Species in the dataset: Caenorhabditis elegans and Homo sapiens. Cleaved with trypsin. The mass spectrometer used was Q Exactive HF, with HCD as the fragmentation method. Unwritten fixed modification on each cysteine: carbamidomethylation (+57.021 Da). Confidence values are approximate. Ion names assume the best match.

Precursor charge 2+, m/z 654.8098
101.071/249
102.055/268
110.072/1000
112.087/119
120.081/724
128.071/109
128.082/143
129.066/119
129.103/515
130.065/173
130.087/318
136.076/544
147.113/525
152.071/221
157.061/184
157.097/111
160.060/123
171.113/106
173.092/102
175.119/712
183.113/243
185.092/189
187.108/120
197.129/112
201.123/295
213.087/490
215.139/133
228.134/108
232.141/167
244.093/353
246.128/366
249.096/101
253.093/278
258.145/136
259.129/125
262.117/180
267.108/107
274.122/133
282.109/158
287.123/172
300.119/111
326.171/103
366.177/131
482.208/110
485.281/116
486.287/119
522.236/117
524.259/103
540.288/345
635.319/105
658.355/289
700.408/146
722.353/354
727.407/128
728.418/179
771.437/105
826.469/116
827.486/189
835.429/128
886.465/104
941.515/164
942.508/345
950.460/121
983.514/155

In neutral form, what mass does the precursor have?
M = (m/z − 1.00728) × 2 = 1307.605 Da.

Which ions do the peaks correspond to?
175.119 y_1 | 722.353 y_6 | 244.093 b_3-H2O | 658.355 y_6-CH4SO | 102.055 E immonium | 157.061 b_2-H2O | 983.514 y_9-CH4SO | 835.429 y_7 | 950.460 y_8 | 112.087 R-NH3 immonium | 522.236 y_4 | 635.319 y_5 | 771.437 y_7-CH4SO | 886.465 y_8-CH4SO | 524.259 y_9^2+

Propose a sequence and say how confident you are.
SSSPDISLAEM[Oxidation]R
Probability: 99%

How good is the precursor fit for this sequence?
From the calculated m/z, 654.8086, an error of +1.8 ppm follows.

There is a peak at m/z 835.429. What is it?
m/z 835.429: y_7, the last 7 residues (ISLAEMR), charge 1+.

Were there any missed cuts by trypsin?
Missed sites: 0.